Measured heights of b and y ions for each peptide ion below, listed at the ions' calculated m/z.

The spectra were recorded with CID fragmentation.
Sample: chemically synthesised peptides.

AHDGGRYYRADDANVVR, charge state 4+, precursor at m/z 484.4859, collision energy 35
175.119=16 (y1)
187.132=1 (y3++)
191.079=1 (b4++)
198.763=1 (b6+++)
209.103=69 (b2)
244.153=1 (y4++)
253.117=2 (b7+++)
274.187=12 (y2)
297.641=4 (b6++)
324.130=15 (b3)
337.185=1 (y6++)
339.181=1 (y9+++)
359.506=2 (b9+++)
373.256=10 (y3)
379.172=1 (b7++)
381.152=1 (b4)
383.185=5 (b10+++)
421.527=115 (b11+++)
430.217=1 (y8++)
438.173=1 (b5)
447.890=2 (y11+++)
459.869=84 (b12+++)
487.299=1 (y4)
499.923=2 (y12+++)
508.268=1 (y9++)
518.931=5 (y13+++)
521.563=29 (b14+++)
554.585=7 (b15+++)
558.336=49 (y5)
576.280=999 (y15+++)
589.799=4 (y10++)
594.274=1 (b6)
621.966=30 (y16+++)
631.787=1 (b11++)
671.331=11 (y11++)
673.363=50 (y6)
689.300=5 (b12++)
724.819=9 (b13++)
777.892=4 (y13++)
781.840=51 (b14++)
788.390=1 (y7)
806.403=1 (y14++)
831.374=22 (b15++)
859.427=2 (y8)
863.916=1 (y15++)

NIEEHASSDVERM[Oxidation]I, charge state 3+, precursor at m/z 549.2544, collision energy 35
228.134=81 (b2)
279.137=9 (y2)
282.644=4 (y4++)
312.143=5 (b5++)
332.178=32 (y5++)
347.661=8 (b6++)
357.177=13 (b3)
389.692=16 (y6++)
391.177=12 (b7++)
433.208=41 (y7++)
434.693=27 (b8++)
435.238=60 (y3)
476.724=20 (y8++)
486.219=27 (b4)
492.207=253 (b9++)
512.242=29 (y9++)
541.741=25 (b10++)
564.281=194 (y4)
580.772=25 (y10++)
606.262=31 (b11++)
623.278=12 (b5)
645.293=58 (y11++)
663.349=71 (y5)
684.313=31 (b12++)
694.315=15 (b6)
709.814=999 (y12++)
757.831=143 (b13++)
766.357=43 (y13++)
778.376=33 (y6)
781.348=15 (b7)
865.408=18 (y7)
868.380=29 (b8)
952.440=17 (y8)
983.406=31 (b9)
1023.478=3 (y9)
1082.475=3 (b10)

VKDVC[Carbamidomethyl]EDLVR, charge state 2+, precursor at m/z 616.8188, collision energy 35
175.119=12 (y1)
228.171=107 (b2)
274.187=19 (y2)
301.652=1 (b5++)
316.174=1 (y5++)
343.198=100 (b3)
366.173=1 (b6++)
387.271=162 (y3)
396.189=4 (y6++)
423.687=1 (b7++)
442.266=57 (b4)
445.724=2 (y7++)
480.229=3 (b8++)
502.298=64 (y4)
503.237=19 (y8++)
529.763=4 (b9++)
567.285=424 (y9++)
602.297=27 (b5)
631.341=80 (y5)
731.339=26 (b6)
791.372=384 (y6)
846.366=141 (b7)
890.440=250 (y7)
959.450=25 (b8)
1005.467=999 (y8)
1058.519=60 (b9)
1133.562=6 (y9)

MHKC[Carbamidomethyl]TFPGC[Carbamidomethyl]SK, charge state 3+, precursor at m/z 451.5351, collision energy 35
147.113=6 (y1)
199.104=2 (b3++)
226.102=2 (y4++)
234.145=19 (y2)
269.107=86 (b2)
274.628=359 (y5++)
279.120=5 (b4++)
329.644=17 (b5++)
394.175=499 (y3)
397.202=13 (b3)
398.687=3 (y7++)
403.178=745 (b6++)
478.702=8 (y8++)
480.215=7 (b8++)
542.749=134 (y9++)
548.250=999 (y5)
557.232=32 (b4)
560.230=11 (b9++)
603.746=14 (b10++)
611.279=263 (y10++)
658.280=13 (b5)
695.318=17 (y6)
796.366=5 (y7)
805.348=95 (b6)
956.396=12 (y8)

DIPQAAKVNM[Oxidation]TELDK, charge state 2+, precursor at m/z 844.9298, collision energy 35
262.140=8 (y2)
326.171=1 (b3)
362.703=1 (b7++)
375.224=19 (y3)
412.237=3 (b8++)
454.230=3 (b4)
469.259=1 (b9++)
483.234=3 (y8++)
504.266=9 (y4)
525.267=18 (b5)
542.776=1 (b10++)
547.282=1 (y9++)
582.800=4 (y10++)
593.300=1 (b11++)
596.304=17 (b6)
605.314=16 (y5)
618.319=12 (y11++)
657.822=83 (b12++)
682.348=12 (y12++)
714.364=13 (b13++)
724.399=8 (b7)
730.874=999 (y13++)
752.349=15 (y6)
771.877=6 (b14++)
787.416=326 (y14++)
823.467=36 (b8)
866.392=50 (y7)
937.510=7 (b9)
965.461=72 (y8)
1084.546=7 (b10)
1093.556=61 (y9)
1164.593=58 (y10)
1185.593=5 (b11)
1235.630=47 (y11)
1314.636=22 (b12)
1363.689=12 (y12)
1427.720=12 (b13)
1460.741=16 (y13)
1542.747=25 (b14)

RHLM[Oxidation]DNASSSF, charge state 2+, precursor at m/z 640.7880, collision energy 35
253.118=400 (y2)
294.167=202 (b2)
335.160=4 (b5++)
340.150=149 (y3)
392.182=134 (b6++)
407.251=236 (b3)
427.182=146 (y4)
427.701=852 (b7++)
471.217=821 (b8++)
498.219=124 (y5)
514.733=491 (b9++)
554.287=276 (b4)
558.249=981 (b10++)
562.737=89 (y10++)
612.262=127 (y6)
669.314=294 (b5)
727.289=71 (y7)
783.357=321 (b6)
854.394=999 (b7)
874.325=135 (y8)
941.426=879 (b8)
987.409=176 (y9)
1028.458=560 (b9)
1115.490=88 (b10)
1124.468=15 (y10)

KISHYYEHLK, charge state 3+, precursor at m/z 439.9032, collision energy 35
130.602=42 (y2++)
147.113=90 (y1)
233.642=1 (b4++)
242.186=56 (b2)
260.197=118 (y2)
315.174=75 (b5++)
329.218=6 (b3)
396.706=33 (b6++)
461.227=26 (b7++)
466.277=460 (b4)
526.298=283 (y4)
529.756=195 (b8++)
586.298=313 (b9++)
595.304=999 (y9++)
629.341=20 (b5)
689.362=543 (y5)
792.404=4 (b6)
852.425=214 (y6)
921.446=10 (b7)
989.484=7 (y7)
1058.505=4 (b8)
1076.516=2 (y8)

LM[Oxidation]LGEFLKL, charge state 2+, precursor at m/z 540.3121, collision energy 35
260.197=242 (y2)
261.127=321 (b2)
325.200=6 (y5++)
353.710=12 (y6++)
373.281=42 (y3)
374.211=154 (b3)
410.252=56 (y7++)
474.765=754 (b8++)
483.770=350 (y8++)
520.349=76 (y4)
560.275=109 (b5)
649.392=54 (y5)
706.413=274 (y6)
707.343=179 (b6)
819.497=870 (y7)
820.427=999 (b7)
948.522=191 (b8)
966.533=66 (y8)

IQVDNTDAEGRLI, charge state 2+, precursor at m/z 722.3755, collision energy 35
242.150=226 (b2)
245.186=27 (y2)
341.218=109 (b3)
401.287=60 (y3)
437.735=2 (y8++)
456.245=71 (b4)
458.309=471 (y4)
552.270=17 (y10++)
570.288=55 (b5)
587.351=212 (y5)
600.286=483 (b11++)
601.804=86 (y11++)
656.828=919 (b12++)
658.388=241 (y6)
665.833=193 (y12++)
671.336=62 (b6)
773.415=247 (y7)
786.363=101 (b7)
857.400=79 (b8)
874.463=184 (y8)
986.443=174 (b9)
988.506=265 (y9)
1043.464=33 (b10)
1103.533=475 (y10)
1199.565=144 (b11)
1202.601=999 (y11)
1312.649=5 (b12)
1330.660=8 (y12)

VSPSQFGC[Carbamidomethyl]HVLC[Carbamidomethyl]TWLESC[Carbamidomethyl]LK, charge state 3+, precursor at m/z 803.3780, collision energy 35
254.133=10 (y4++)
260.197=44 (y2)
284.160=19 (b3)
318.655=20 (y5++)
371.193=34 (b4)
375.197=24 (y6++)
420.228=118 (y3)
468.236=49 (y7++)
499.251=68 (b5)
507.260=347 (y4)
518.760=38 (y8++)
550.253=80 (b10++)
598.776=108 (y9++)
606.795=103 (b11++)
636.302=684 (y5)
646.320=108 (b6)
655.318=77 (y10++)
703.341=236 (b7)
737.334=217 (b13++)
749.386=999 (y6)
773.381=198 (y12++)
830.374=474 (b14++)
863.372=29 (b8)
881.907=135 (y14++)
886.916=517 (b15++)
935.466=339 (y7)
955.442=482 (y15++)
994.953=83 (b17++)
1000.431=53 (b9)
1036.513=249 (y8)
1062.987=242 (y17++)
1074.969=85 (b18++)
1099.499=87 (b10)
1155.029=198 (y19++)
1196.544=236 (y9)
1212.583=76 (b11)
1309.628=80 (y10)
1372.614=7 (b12)
1408.696=22 (y11)
1473.661=14 (b13)
1545.755=1 (y12)
1705.786=7 (y13)
1909.876=2 (y15)